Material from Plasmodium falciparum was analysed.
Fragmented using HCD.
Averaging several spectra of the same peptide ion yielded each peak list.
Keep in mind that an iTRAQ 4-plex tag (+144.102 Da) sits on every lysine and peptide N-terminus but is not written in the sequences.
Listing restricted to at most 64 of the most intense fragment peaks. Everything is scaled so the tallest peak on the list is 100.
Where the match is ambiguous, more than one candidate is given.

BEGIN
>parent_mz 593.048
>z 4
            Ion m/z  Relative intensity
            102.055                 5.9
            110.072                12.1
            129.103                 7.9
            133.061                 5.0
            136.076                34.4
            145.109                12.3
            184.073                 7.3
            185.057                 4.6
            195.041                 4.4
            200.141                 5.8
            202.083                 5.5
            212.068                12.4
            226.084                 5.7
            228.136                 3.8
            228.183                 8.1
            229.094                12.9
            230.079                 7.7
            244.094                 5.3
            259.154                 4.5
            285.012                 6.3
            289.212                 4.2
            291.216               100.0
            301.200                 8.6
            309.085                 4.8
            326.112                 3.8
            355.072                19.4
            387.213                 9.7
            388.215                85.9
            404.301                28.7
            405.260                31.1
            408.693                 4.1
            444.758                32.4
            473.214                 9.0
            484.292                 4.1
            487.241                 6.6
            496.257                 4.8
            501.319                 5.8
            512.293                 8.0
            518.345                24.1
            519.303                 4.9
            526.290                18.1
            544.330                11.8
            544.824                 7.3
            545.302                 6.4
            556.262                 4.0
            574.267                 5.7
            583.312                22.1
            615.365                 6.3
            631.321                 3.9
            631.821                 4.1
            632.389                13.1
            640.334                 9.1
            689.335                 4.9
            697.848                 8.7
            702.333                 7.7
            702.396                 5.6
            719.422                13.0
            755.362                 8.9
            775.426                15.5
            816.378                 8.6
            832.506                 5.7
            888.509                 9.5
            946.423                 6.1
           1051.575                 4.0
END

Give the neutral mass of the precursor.
Subtract 1.00728 from the m/z and multiply the result by 4: 2368.163 Da.

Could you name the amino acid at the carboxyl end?
Lysine, K.

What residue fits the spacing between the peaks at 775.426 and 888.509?
With a residue mass of 113.084, leucine or isoleucine (L/I) matches the gap of 113.083.

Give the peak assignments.
102.055 (immonium E), 136.076 (immonium Y), 145.109 (tag ion), 200.141 (internal-NI-CO), 202.083 (internal-ND-CO), 228.136 (internal-NI), 229.094 (internal-NN), 230.079 (internal-ND), 259.154 (b1), 291.216 (y1), 388.215 (b4++), 404.301 (y2), 444.758 (b5++), 501.319 (y3-NH3), 518.345 (y3), 526.290 (b6++), 583.312 (b7++), 615.365 (y4-NH3), 631.821 (b8-NH3++), 632.389 (y4), 640.334 (b8++), 689.335 (b9-NH3++), 697.848 (b9++), 755.362 (b10++), 775.426 (b4), 888.509 (b5), 1051.575 (b6)

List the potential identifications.
NKEDIYNNDDNNNNIK
Posterior probability: 99%
Close rivals: none